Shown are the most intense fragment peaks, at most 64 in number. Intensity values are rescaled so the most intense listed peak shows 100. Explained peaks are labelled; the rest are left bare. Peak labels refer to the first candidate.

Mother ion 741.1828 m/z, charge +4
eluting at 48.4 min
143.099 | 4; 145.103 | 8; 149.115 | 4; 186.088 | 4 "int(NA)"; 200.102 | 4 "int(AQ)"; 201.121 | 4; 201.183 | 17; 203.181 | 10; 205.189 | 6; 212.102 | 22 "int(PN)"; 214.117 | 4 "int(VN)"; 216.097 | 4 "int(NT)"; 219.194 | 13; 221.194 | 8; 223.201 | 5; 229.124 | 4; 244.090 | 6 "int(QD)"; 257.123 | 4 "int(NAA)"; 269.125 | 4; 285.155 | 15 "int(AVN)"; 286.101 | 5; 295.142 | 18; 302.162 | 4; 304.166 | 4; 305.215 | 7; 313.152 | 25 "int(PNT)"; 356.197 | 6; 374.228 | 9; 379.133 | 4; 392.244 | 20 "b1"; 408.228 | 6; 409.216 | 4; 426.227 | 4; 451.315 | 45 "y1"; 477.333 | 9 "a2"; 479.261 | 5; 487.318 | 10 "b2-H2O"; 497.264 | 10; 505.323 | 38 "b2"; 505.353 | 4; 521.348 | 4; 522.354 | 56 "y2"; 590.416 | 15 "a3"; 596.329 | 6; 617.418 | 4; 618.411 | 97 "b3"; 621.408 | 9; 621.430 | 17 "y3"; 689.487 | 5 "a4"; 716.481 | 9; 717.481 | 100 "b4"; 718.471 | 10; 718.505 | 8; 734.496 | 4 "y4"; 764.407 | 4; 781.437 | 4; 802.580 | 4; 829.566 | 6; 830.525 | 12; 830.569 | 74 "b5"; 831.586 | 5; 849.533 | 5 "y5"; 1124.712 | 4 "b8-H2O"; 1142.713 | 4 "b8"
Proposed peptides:
  [+304.2054]-SLLVIPNTLAVNAAQDSTDLVAK[+304.2054] (prob. 99%)
PTMs: an iTRAQ 8-plex tag on the N-terminus and an iTRAQ 8-plex tag on K23 | Molecular formula: C117[13C]14H225N33[15N]2O41 | Theoretical neutral mass: 2960.7008 Da | Matched intensity: 69% | Backbone bonds with an ion: 11 of 22 | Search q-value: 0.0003 | Protein: T-complex protein 1 subunit alpha (TCP1, A0ABI7Z4U7) | Neutral mass: 2960.702 Da | Residues whose order the peaks leave open: P6-T8, L9-T18

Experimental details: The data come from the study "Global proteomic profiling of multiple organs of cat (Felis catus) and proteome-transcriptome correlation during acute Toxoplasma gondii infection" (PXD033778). Species: Felis catus. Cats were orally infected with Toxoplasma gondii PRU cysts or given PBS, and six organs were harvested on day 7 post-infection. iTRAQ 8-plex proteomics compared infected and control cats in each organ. Conditions of this sample: time: 7 days post-infection. Enzyme: trypsin. Recorded on TripleTOF 5600.